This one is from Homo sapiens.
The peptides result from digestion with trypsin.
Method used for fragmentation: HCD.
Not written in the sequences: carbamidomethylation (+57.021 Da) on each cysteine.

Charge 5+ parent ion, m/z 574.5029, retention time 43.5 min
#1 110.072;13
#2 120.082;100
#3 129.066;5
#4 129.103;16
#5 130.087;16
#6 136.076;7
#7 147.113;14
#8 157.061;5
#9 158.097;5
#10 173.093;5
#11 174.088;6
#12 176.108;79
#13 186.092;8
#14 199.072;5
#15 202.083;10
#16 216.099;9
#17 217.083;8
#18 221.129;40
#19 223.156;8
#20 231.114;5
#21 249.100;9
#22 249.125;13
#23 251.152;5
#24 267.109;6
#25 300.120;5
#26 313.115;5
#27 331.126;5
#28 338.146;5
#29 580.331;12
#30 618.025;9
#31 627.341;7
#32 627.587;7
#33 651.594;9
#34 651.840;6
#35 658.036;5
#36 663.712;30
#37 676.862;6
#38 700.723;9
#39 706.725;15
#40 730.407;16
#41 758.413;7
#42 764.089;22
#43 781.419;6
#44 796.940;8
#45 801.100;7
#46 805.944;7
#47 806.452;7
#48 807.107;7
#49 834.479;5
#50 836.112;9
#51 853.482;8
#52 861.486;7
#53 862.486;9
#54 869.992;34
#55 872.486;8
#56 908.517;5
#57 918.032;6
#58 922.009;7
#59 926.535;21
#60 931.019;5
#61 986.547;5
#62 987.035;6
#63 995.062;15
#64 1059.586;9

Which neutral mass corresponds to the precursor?
Taking the proton mass 1.00728 off the m/z and then multiplying by 5 gives 2867.478 Da.

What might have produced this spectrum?
FTNSETAEHIAQGLRLYRPHLASEK
Confidence: 0.99

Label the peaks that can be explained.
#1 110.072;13 immonium H
#2 120.082;100 immonium F
#3 129.066;5 ?
#4 129.103;16 y1-H2O
#5 130.087;16 y1-NH3
#6 136.076;7 immonium Y
#7 147.113;14 y1
#8 157.061;5 ?
#9 158.097;5 ?
#10 173.093;5 y3-H2O++
#11 174.088;6 int(NS-CO)
#12 176.108;79 ?
#13 186.092;8 ?
#14 199.072;5 int(SE-H2O)
#15 202.083;10 int(NS)
#16 216.099;9 int(TN)
#17 217.083;8 int(SE)
#18 221.129;40 a2
#19 223.156;8 int(HI-CO)
#20 231.114;5 b2-H2O
#21 249.100;9 int(EH-H2O)
#22 249.125;13 b2
#23 251.152;5 int(HI)
#24 267.109;6 int(EH)
#25 300.120;5 ?
#26 313.115;5 int(NSE-H2O)
#27 331.126;5 int(NSE)
#28 338.146;5 int(AEH)
#29 580.331;12 y15+++
#30 618.025;9 y16+++
#31 627.341;7 ?
#32 627.587;7 ?
#33 651.594;9 ?
#34 651.840;6 ?
#35 658.036;5 ?
#36 663.712;30 y17+++
#37 676.862;6 ?
#38 700.723;9 ?
#39 706.725;15 y18+++
#40 730.407;16 y19+++
#41 758.413;7 ?
#42 764.089;22 y20+++
#43 781.419;6 y7
#44 796.940;8 ?
#45 801.100;7 ?
#46 805.944;7 ?
#47 806.452;7 ?
#48 807.107;7 y21+++
#49 834.479;5 y14++
#50 836.112;9 b22+++
#51 853.482;8 ?
#52 861.486;7 y15-NH3++
#53 862.486;9 ?
#54 869.992;34 y15++
#55 872.486;8 ?
#56 908.517;5 ?
#57 918.032;6 y16-NH3++
#58 922.009;7 ?
#59 926.535;21 y16++
#60 931.019;5 ?
#61 986.547;5 y17-NH3++
#62 987.035;6 ?
#63 995.062;15 y17++
#64 1059.586;9 y18++